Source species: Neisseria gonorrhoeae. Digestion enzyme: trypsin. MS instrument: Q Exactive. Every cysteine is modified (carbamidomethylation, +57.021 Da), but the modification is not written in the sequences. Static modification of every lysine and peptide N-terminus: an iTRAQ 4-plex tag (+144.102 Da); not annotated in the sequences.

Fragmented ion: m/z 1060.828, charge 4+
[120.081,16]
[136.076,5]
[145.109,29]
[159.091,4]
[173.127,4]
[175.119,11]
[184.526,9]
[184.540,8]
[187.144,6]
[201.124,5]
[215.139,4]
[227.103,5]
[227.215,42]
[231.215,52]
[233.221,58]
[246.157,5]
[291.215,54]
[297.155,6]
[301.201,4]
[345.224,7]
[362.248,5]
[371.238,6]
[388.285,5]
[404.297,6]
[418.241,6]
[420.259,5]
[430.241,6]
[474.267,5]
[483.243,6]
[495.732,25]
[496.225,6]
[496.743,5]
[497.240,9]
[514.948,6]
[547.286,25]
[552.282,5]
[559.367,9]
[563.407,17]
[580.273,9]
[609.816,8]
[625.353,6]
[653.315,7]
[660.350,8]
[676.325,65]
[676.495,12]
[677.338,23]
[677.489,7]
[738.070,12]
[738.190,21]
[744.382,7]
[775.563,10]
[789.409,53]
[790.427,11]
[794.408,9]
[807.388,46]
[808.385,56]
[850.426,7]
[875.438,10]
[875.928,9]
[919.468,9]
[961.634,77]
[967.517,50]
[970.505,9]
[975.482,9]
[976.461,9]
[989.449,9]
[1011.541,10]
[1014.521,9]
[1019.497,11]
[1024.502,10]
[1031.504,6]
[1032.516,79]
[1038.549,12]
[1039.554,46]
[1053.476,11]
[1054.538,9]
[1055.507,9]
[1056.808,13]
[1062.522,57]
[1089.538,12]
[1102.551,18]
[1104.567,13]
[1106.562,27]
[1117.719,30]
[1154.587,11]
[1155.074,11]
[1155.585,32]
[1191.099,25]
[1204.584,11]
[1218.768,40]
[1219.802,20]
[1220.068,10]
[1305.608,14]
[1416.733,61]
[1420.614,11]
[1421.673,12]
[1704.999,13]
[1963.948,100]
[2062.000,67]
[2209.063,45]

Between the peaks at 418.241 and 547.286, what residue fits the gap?
They sit 129.045 apart, and that matches glutamate (E) (residue mass 129.043).

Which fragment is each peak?
mz,ion
291.215,y1
563.407,y2
676.495,y3
775.563,y4
388.285,y4++
961.634,y6
1117.719,y8
559.367,y8++
1218.768,y9
1704.999,y15
246.157,b1
418.241,b3
547.286,b4
676.325,b5
789.409,b6
975.482,b7
1089.538,b8
1305.608,b10
1420.614,b11
875.438,b13++
1963.948,b15
1155.074,b18++
120.081,imm. F
159.091,imm. W
145.109,cleaved tag

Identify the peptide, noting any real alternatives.
TTAEEIWNDTDGKVDVFVAGVGTGGTITGVGEVLKK [99%]

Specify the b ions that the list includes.
b1, b3, b4, b5, b6, b7, b8, b10, b11, b13, b15 and b18.

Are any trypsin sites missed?
2, on the C-terminal side of K13 and K35.